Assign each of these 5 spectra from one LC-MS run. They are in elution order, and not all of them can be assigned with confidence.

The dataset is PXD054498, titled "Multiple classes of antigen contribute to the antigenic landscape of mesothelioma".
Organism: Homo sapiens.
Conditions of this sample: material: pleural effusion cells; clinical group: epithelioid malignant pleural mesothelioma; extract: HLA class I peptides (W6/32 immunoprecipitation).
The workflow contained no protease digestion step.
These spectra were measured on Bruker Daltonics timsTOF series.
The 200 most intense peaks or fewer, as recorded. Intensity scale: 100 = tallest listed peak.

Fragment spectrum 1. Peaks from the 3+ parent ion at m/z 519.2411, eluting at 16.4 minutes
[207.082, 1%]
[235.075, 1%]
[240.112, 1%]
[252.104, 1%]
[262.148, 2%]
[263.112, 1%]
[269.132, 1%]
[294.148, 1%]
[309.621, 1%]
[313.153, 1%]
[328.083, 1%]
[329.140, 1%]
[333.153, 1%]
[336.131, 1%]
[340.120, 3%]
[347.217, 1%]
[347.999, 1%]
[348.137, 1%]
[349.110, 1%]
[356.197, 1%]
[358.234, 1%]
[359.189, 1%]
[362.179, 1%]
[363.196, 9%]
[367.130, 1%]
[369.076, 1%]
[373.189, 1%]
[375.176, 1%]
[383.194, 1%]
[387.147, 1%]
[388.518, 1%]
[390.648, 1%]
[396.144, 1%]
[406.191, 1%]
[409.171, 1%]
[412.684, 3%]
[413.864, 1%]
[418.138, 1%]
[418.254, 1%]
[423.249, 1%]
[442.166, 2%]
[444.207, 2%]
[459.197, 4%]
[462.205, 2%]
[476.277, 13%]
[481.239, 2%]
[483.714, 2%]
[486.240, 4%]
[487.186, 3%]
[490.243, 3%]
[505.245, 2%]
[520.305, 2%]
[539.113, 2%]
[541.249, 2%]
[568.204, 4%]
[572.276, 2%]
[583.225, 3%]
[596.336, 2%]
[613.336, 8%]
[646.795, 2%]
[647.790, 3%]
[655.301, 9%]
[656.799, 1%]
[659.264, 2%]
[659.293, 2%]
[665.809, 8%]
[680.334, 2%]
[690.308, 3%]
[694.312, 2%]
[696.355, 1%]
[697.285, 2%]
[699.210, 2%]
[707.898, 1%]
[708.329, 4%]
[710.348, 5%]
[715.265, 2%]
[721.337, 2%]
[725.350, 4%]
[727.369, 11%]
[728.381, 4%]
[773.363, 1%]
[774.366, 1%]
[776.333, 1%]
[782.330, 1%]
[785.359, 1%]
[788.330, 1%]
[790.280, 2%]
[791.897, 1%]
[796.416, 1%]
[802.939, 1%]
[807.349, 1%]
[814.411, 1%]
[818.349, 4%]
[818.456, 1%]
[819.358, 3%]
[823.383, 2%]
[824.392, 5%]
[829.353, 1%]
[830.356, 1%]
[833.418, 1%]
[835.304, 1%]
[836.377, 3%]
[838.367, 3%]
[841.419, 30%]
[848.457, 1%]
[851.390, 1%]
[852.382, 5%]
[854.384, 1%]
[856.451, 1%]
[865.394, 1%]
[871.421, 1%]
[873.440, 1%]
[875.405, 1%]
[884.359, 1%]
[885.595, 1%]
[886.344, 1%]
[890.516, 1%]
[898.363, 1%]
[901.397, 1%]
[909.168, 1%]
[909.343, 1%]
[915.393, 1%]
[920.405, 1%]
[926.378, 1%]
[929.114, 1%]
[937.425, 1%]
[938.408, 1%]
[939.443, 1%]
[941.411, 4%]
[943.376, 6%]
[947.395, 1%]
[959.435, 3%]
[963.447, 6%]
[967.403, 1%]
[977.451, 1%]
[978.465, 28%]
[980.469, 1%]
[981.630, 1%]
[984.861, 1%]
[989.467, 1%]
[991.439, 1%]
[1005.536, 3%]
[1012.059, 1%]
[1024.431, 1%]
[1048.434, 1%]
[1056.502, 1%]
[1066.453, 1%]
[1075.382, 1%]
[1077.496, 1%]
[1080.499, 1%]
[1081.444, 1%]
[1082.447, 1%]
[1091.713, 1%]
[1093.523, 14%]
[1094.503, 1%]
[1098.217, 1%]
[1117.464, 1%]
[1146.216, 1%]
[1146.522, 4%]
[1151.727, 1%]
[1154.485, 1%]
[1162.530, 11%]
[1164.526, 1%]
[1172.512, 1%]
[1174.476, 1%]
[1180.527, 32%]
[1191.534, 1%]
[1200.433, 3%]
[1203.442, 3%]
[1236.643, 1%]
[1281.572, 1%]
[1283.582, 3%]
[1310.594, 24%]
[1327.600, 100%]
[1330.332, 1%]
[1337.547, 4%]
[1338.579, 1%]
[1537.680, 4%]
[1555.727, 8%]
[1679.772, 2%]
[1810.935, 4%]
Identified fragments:
y2 +SR 262.15
y3 +T 363.20
y4 +L 476.28
y5 +H 613.34
y6 +N 727.37
y7 +N 841.42
y8 +H 978.47
y9 +D 1093.52
y10 +S 1180.53
y11 +F 1327.60
b7 829.35
b8 +N 943.38
b11(2+) +HLT 647.79
y6-NH3 710.35
y7-NH3 824.39
y8-NH3(2+) 481.24
y10-H2O 1162.53
y11-NH3 1310.59
y11-H2O(2+) 655.30
b6-H2O 697.29
a8 915.39
p 1555.73
internal HN 252.10
internal SDH 340.12
internal DHN 367.13
internal FSDH 487.19
y6+i 728.38
b7+i 830.36
Assignment: DIFSDHNNHLTSR
How sure: high, 99%
Mods: none; Bond coverage: 10 of 12; Species: Homo sapiens

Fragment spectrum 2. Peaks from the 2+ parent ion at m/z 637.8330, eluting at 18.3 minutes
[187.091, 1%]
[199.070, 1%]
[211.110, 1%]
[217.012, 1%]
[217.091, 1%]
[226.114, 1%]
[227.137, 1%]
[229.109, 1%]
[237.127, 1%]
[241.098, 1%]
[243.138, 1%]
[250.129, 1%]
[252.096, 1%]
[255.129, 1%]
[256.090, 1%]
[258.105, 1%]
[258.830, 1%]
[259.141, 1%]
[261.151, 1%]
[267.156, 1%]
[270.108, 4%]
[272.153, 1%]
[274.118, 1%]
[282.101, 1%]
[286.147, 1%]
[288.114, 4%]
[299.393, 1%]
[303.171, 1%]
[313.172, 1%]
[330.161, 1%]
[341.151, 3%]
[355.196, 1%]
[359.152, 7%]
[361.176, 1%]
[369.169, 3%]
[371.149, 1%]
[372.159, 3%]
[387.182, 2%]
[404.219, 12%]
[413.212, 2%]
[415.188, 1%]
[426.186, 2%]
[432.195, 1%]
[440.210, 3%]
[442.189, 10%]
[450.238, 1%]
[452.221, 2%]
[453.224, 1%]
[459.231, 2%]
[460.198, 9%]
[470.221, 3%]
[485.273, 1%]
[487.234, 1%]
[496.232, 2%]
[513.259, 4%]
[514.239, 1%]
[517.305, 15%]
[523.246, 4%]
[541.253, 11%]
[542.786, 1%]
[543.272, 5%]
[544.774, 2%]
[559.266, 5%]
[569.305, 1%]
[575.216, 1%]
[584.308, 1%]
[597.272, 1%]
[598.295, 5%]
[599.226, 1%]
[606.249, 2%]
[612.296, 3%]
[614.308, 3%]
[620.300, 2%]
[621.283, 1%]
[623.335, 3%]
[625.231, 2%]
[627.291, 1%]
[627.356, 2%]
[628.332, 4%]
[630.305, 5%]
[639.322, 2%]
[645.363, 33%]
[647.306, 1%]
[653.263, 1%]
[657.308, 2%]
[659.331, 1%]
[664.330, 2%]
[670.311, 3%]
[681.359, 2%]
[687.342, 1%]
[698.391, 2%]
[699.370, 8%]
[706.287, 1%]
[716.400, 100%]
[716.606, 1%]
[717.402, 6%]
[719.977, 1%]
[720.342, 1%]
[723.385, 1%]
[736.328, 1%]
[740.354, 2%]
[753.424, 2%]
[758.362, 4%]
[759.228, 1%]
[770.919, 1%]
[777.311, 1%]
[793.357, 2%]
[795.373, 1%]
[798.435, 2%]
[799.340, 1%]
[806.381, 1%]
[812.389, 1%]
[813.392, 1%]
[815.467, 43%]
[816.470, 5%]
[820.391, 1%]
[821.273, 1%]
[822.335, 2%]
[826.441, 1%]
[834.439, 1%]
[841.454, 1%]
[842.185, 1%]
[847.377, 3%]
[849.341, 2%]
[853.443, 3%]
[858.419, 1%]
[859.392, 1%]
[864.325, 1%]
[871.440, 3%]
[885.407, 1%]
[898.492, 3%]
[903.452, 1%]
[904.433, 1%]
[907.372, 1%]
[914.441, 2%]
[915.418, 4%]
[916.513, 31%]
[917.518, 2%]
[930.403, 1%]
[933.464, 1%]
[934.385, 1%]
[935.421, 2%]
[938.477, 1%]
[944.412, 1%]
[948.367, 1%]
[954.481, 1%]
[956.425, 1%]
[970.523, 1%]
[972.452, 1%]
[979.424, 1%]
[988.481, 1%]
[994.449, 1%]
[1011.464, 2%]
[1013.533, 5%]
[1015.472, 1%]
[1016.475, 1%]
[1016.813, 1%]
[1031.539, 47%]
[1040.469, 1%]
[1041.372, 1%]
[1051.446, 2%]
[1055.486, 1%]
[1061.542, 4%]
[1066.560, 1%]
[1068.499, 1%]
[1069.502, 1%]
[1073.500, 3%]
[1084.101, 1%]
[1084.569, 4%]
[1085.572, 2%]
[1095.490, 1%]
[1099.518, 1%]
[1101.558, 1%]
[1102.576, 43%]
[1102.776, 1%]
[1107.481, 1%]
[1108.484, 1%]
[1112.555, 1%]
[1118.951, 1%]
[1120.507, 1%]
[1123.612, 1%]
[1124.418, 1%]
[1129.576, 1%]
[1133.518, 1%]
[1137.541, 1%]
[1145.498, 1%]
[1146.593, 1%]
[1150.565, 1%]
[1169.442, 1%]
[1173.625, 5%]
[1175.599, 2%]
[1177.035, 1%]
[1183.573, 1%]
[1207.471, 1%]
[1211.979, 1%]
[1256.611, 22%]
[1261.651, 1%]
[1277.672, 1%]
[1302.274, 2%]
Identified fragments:
y2 +QR 303.17
y3 +T 404.22
y4 +I 517.31
y5 +Q 645.36
y6 +A 716.40
y7 +V 815.47
y8 +T 916.51
y9 +D 1031.54
y10 +A 1102.58
y11 +A 1173.63
b4 359.15
b5 +T 460.20
b6 +V 559.27
b7 +A 630.31
b8 +Q 758.36
b9 +I 871.44
y2-NH3 286.15
y5-H2O 627.36
y5-NH3 628.33
y6-H2O 698.39
y6-NH3 699.37
y7-NH3 798.44
y9-H2O 1013.53
y10-H2O 1084.57
y10-H2O(2+) 542.79
y10-NH3(2+) 543.27
b3-H2O 226.11
b5-H2O 442.19
b6-H2O 541.25
b7-H2O 612.30
b8-H2O 740.35
b9-H2O 853.44
b10-H2O 954.48
internal AAD 258.11
internal ADT-H2O 270.11
internal TVA 272.15
internal ADT 288.11
internal ADTV 387.18
y6+i 717.40
y7+i 816.47
y8+i 917.52
y10-H2O+i 1085.57
Assignment: TAADTVAQITQR
How sure: high, 99%
Mods: none; Bond coverage: 10 of 11; Species: Homo sapiens

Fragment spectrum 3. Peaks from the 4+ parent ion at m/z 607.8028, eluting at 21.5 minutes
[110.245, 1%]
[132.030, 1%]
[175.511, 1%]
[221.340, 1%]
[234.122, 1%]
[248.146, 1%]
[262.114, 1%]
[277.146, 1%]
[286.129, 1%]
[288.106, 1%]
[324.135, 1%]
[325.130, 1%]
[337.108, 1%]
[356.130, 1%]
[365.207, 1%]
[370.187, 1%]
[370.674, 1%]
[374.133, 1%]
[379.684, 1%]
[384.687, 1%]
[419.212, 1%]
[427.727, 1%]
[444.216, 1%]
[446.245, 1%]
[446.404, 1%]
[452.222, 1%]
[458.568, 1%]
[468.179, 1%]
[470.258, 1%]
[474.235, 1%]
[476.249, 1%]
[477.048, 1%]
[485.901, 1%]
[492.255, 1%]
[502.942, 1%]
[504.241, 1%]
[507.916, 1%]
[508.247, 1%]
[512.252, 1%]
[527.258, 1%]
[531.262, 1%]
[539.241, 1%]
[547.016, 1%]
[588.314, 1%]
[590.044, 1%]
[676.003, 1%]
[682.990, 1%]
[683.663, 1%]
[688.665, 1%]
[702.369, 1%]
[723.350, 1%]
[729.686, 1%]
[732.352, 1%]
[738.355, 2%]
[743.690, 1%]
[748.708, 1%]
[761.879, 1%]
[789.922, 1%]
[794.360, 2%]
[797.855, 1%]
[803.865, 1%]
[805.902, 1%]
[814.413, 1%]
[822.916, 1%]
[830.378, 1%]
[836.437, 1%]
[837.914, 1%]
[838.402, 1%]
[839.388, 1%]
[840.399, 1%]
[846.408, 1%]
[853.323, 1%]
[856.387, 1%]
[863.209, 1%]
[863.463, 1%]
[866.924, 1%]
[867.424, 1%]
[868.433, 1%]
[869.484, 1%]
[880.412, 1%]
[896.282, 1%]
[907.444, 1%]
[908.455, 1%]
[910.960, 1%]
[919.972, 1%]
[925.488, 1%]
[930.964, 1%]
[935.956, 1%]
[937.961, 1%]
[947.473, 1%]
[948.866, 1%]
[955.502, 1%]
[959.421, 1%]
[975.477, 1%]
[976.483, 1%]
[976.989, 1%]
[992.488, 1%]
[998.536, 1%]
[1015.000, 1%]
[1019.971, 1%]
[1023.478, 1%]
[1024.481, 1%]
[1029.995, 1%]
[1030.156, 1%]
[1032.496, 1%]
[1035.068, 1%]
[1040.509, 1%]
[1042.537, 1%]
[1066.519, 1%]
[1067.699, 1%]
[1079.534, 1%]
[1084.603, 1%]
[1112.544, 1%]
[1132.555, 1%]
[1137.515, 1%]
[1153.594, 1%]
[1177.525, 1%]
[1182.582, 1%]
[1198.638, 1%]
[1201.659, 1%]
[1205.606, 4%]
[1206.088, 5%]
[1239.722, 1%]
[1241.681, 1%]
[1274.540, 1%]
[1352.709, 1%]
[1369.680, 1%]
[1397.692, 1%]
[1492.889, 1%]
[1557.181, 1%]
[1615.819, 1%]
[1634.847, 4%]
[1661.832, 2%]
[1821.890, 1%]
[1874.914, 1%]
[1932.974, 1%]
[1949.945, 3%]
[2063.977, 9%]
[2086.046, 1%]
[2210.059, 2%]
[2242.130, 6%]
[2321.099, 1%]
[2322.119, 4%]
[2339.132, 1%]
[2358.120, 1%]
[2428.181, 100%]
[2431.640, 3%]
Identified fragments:
y7 794.36
y8 +L 907.44
y14 1661.83
y18(3+) 702.37
y19 +H 2242.13
b4 452.22
b8 838.40
b13(3+) 507.92
b14 +L 1634.85
b16(2+) +GE 910.96
b17 +E 1949.95
b18 +N 2063.98
b18(2+) 1032.50
b18(3+) 688.67
b20 +FK 2339.13
y10-H2O 1132.56
b15-NH3(2+) 837.91
b18-H2O(2+) 1023.48
b20-NH3 2322.12
p 2428.18
internal AHR 365.21
y8+i 908.46
Assignment: DAHKSEVAHRFKDLGEENFKA
How sure: fairly high, 90%
Mods: none; Bond coverage: 11 of 20; Species: Homo sapiens

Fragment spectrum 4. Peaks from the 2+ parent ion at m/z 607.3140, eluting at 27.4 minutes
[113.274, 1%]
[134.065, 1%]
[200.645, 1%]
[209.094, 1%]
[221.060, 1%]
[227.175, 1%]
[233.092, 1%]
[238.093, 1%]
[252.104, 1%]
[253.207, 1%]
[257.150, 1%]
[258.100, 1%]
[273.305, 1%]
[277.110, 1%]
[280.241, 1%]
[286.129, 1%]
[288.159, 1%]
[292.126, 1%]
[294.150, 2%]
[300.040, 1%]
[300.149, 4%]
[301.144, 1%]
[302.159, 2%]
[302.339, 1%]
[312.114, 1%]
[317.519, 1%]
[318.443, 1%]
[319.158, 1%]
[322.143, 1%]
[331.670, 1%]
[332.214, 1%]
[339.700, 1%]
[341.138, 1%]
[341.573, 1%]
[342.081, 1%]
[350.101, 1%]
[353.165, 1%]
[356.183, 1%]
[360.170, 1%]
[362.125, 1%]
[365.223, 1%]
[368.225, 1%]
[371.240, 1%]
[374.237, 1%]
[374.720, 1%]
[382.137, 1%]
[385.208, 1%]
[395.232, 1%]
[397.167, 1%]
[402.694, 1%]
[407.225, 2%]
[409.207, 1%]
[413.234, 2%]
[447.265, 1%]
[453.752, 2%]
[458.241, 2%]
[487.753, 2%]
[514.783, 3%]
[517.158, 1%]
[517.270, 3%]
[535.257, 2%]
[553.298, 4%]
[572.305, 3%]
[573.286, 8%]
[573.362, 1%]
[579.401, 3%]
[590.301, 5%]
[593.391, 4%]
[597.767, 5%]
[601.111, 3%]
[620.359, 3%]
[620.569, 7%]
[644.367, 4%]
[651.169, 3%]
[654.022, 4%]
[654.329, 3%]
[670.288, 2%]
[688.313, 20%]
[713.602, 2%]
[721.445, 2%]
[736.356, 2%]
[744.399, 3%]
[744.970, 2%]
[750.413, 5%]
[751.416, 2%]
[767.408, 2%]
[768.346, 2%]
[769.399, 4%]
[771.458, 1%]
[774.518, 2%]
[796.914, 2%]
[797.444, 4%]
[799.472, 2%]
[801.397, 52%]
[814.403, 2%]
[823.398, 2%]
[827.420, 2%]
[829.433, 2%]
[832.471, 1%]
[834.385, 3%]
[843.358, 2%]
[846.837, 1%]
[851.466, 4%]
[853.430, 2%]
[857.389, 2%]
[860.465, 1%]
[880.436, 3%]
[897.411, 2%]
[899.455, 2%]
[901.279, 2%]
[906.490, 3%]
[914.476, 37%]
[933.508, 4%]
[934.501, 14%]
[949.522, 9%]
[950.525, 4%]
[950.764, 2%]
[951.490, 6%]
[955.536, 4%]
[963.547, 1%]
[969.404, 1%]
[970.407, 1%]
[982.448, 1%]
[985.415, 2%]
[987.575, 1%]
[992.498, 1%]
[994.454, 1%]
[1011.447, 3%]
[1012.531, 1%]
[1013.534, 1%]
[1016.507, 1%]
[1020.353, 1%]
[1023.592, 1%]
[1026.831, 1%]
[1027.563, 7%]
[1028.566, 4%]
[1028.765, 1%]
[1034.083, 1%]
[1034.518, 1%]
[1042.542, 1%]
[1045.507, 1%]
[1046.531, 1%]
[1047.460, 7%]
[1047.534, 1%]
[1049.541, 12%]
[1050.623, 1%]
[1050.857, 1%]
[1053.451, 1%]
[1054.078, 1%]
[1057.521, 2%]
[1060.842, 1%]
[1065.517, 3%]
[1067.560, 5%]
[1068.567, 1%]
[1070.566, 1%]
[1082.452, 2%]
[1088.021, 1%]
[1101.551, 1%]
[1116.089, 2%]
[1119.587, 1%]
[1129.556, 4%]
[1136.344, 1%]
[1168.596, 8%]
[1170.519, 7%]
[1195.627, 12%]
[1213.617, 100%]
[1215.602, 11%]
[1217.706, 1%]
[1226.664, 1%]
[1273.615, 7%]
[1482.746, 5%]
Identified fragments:
y4 573.29
y5 +D 688.31
y6 +L 801.40
y7 +L 914.48
y8 +L 1027.56
b3 +GEL 300.15
b4 +L 413.23
b7 +LDR 797.44
b8 +H 934.50
y5-H2O 670.29
b4-H2O 395.23
p 1213.62
y8+i 1028.57
Assignment: GELLLDRHNF
How sure: medium, 75%
Lower-ranked matches: GELILDRHNF (very low, 20%)
These differ only by I and L, which have the same mass.

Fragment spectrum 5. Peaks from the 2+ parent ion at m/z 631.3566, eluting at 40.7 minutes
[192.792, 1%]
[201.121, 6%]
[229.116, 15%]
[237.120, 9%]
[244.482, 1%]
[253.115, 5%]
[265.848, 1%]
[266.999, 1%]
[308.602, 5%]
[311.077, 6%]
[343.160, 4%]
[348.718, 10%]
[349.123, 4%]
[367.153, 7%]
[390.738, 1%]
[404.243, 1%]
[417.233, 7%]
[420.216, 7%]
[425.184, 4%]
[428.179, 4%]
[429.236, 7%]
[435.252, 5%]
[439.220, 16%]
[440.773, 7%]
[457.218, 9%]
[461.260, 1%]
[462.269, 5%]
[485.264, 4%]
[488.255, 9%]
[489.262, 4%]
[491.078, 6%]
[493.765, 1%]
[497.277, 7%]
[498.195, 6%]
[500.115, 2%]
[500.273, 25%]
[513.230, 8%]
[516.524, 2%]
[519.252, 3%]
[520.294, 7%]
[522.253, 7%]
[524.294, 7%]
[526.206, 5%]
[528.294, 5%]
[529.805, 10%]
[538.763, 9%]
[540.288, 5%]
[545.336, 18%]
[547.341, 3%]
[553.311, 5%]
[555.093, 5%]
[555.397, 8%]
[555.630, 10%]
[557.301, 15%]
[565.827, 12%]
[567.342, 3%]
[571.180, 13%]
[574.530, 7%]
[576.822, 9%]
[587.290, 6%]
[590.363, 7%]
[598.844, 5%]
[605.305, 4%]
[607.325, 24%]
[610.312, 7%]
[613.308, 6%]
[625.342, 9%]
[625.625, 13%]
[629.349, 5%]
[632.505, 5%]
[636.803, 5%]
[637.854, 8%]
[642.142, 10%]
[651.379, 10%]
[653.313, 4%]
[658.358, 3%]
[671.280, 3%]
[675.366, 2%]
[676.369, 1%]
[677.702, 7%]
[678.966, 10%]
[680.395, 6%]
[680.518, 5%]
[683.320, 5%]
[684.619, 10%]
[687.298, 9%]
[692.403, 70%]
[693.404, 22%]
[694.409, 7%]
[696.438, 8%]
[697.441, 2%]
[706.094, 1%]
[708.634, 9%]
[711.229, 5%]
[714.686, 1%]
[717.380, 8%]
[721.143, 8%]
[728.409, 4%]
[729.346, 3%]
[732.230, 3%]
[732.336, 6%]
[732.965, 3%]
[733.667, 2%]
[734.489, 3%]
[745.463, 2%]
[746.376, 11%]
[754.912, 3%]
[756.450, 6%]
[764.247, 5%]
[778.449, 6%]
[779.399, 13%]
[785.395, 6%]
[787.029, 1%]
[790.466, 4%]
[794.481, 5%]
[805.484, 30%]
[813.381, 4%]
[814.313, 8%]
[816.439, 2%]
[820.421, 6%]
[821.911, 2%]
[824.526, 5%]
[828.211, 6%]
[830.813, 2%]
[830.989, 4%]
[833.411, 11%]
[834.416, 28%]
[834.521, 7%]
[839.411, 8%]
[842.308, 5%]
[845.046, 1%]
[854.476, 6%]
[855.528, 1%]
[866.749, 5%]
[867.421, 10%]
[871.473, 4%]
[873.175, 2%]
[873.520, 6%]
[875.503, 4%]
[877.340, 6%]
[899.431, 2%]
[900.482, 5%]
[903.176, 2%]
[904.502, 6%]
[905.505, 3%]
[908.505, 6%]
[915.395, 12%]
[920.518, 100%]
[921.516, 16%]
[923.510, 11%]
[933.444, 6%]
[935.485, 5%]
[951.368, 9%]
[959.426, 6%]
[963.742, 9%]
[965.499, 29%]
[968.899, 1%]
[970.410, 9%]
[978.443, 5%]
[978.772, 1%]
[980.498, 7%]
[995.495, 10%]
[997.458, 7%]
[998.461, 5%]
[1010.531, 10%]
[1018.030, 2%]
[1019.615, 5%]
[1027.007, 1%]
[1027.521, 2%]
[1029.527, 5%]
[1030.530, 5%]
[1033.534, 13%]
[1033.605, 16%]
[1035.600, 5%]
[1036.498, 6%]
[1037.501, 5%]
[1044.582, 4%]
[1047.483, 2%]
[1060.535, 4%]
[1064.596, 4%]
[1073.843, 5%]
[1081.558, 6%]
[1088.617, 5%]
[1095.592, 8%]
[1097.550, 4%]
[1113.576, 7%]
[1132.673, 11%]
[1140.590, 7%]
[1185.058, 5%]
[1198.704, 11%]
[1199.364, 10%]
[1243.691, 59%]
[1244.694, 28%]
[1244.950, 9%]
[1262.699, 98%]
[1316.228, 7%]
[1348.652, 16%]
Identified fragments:
y3 +IER 417.23
y4 +K 545.34
y5 +F 692.40
y6 +I 805.48
y7 +D 920.52
y8 +I 1033.61
y9 +V 1132.67
b2 +EV 229.12
b4 +ID 457.22
b6 +IF 717.38
y4-NH3 528.29
y5-NH3 675.37
b4-H2O 439.22
a2 201.12
a4 429.24
internal IDIF 489.26
y5-NH3+i 676.37
y5+i 693.40
y5+2i 694.41
y7+i 921.52
Assignment: EVIDIFKIER
How sure: high, 99%
Mods: none; Bond coverage: 7 of 9; Species: Homo sapiens